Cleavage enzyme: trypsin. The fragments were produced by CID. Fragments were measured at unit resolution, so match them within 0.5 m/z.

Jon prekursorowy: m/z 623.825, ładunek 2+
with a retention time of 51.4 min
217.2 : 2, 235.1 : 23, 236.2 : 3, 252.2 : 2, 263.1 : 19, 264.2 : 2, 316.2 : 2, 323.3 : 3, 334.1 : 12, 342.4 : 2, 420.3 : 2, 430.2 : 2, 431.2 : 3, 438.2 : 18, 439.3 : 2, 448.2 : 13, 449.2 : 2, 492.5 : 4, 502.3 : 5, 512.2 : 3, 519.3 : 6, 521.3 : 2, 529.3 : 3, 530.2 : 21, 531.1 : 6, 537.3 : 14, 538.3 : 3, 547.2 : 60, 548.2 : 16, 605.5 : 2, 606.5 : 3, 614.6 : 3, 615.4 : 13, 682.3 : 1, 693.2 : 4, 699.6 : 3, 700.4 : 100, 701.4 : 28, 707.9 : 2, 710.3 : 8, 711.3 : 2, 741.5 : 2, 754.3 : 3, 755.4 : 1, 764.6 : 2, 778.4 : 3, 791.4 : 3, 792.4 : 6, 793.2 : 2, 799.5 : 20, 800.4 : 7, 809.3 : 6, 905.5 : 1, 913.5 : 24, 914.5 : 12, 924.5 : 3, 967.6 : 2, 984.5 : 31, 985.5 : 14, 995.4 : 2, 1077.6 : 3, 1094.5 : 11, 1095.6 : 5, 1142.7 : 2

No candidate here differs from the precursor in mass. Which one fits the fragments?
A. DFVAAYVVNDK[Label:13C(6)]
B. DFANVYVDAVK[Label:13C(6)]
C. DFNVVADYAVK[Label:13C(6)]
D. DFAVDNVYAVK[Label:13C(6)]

B

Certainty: very high, 99%
Matched peaks:
700.4 → y6
547.2 → b5
984.5 → y9
701.4 → y6 M+1
913.5 → y8
235.1 → a2
530.2 → b5-NH3
799.5 → y7
263.1 → b2
438.2 → y4
548.2 → b5 M+1
985.5 → y9 M+1
537.3 → y5
448.2 → b4
334.1 → b3
914.5 → y8 M+1
1094.5 → b10
710.3 → b6
800.4 → y7 M+1
792.4 → b7-NH3
809.3 → b7
531.1 → b5-NH3 M+1
1095.6 → b10 M+1
693.2 → b6-NH3
1077.6 → b10-NH3
529.3 → b5-H2O
791.4 → b7-H2O
323.3 → y3
431.2 → b4-NH3
538.3 → y5 M+1
924.5 → b8
711.3 → b6 M+1
430.2 → b4-H2O
449.2 → b4 M+1
252.2 → y2
439.3 → y4 M+1